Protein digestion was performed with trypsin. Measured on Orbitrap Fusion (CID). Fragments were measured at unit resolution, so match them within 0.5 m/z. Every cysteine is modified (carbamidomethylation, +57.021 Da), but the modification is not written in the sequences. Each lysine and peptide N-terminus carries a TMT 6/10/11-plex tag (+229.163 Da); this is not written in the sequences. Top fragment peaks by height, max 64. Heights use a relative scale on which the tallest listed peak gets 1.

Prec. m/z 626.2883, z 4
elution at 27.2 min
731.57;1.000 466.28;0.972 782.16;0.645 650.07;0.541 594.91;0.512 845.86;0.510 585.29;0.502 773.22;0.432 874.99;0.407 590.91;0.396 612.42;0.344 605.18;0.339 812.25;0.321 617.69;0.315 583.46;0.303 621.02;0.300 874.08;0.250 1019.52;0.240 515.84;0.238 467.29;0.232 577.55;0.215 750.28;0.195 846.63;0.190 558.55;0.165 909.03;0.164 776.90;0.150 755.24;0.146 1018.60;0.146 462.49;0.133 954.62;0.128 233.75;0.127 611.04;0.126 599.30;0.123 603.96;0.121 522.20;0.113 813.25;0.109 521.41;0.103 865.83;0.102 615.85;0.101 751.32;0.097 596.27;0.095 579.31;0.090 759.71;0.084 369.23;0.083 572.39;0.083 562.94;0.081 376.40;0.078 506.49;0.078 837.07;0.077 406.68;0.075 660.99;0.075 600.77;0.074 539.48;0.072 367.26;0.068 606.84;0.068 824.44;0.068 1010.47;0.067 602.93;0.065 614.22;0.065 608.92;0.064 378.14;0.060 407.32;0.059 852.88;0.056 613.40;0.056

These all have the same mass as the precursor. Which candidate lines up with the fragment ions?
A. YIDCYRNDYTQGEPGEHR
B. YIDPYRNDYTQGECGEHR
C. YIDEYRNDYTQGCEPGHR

C - YIDEYRNDYTQGCEPGHR. Matching the b and y ions to the spectrum gives 7 for A, 3 for B and 22 for C.

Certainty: 0.99
Interpreted peaks: 731.57 [b9²⁺] | 466.28 [y4] | 782.16 [b10²⁺] | 650.07 [b8²⁺] | 594.91 [y5] | 845.86 [b11²⁺] | 812.25 [y7] | 467.29 [y4 M+1] | 750.28 [b4] | 776.90 [b17³⁺] | 755.24 [y6] | 954.62 [b13²⁺] | 233.75 [y4²⁺] | 813.25 [y7 M+1] | 521.41 [y9²⁺] | 751.32 [b4 M+1] | 369.23 [y3] | 406.68 [y7²⁺] | 602.93 [y10²⁺] | 378.14 [y6²⁺]